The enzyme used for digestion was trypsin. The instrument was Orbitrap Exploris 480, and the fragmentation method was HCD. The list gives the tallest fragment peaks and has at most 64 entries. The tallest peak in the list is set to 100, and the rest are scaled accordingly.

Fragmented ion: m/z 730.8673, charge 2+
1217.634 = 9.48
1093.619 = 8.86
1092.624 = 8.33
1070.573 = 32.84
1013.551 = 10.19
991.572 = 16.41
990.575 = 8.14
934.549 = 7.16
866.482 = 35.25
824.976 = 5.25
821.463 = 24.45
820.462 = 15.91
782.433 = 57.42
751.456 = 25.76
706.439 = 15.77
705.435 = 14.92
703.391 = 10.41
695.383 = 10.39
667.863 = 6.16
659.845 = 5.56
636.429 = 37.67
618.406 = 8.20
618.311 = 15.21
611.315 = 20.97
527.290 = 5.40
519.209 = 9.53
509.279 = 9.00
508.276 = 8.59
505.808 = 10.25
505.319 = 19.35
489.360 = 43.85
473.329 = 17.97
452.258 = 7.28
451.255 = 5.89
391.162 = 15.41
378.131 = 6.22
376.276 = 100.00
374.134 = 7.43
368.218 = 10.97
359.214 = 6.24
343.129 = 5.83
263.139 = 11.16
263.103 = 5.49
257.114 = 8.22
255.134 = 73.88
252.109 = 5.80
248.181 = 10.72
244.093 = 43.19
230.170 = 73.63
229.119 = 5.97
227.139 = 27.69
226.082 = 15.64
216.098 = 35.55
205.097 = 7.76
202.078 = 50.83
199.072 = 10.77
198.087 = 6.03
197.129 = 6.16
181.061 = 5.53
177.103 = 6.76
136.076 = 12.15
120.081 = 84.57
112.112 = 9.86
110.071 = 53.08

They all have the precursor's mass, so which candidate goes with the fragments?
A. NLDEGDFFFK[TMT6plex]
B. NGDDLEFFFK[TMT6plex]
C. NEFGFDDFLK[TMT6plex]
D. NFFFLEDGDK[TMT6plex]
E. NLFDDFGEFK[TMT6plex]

Select C (NEFGFDDFLK[TMT6plex]). Matched b and y ions by option: 1 for A, 1 for B, 10 for C, 1 for D and 1 for E.

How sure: very strong
Labelled peaks:
376.276 → y1 +K[TMT6plex]
489.360 → y2 +L
636.429 → y3 +F
751.456 → y4 +D
866.482 → y5 +D
1013.551 → y6 +F
1070.573 → y7 +G
1217.634 → y8 +F
244.093 → b2 +NE
391.162 → b3 +F
226.082 → b2-18
374.134 → b3-17
216.098 → a2
378.131 → internal FDD
120.081 → F immonium
230.170 → whole tag